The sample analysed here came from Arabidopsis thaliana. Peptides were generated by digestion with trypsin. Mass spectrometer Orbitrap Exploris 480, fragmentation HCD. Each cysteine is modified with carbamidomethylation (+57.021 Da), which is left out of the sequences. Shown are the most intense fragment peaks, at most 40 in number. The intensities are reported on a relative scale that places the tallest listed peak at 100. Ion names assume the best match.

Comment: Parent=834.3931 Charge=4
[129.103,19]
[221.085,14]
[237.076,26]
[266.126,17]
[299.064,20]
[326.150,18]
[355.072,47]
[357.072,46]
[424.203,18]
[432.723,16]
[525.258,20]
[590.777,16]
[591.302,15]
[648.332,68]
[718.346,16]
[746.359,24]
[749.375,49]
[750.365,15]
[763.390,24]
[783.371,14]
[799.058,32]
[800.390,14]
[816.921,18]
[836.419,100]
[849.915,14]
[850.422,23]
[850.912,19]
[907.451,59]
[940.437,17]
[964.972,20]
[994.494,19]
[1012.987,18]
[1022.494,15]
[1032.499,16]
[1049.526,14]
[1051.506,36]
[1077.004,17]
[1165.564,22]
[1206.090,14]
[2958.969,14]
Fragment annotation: y9 836.42, y7 648.33, y10 907.45, y8 749.38, y12 1051.51, b6 763.39, b6-NH3 746.36, b15-NH3^2+ 850.42, y13 1165.56, b9^2+ 525.26, y11 994.49, y1-H2O 129.10, PNN internal 326.15, b7-NH3^2+ 424.20, b18-NH3^2+ 1012.99, b2 266.13, b19-NH3^2+ 1077.00, b9-NH3 1032.50, b7^2+ 432.72, b10^2+ 590.78, y6 591.30, b15-H2O^2+ 849.92, b9 1049.53
Top hit: QHQQQLTGQMLQSHAPNNQNGSASTGSSAAQK, very likely
Modifications: none | Calculated monoisotopic mass: 3333.5505 Da | Mass error: -2.2 ppm | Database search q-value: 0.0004 | Precursor neutral mass: 3333.543 Da | Residues whose order the peaks leave open: Q1-H2, Q3-L6, G8-Q9, L11-Q19, S27-K32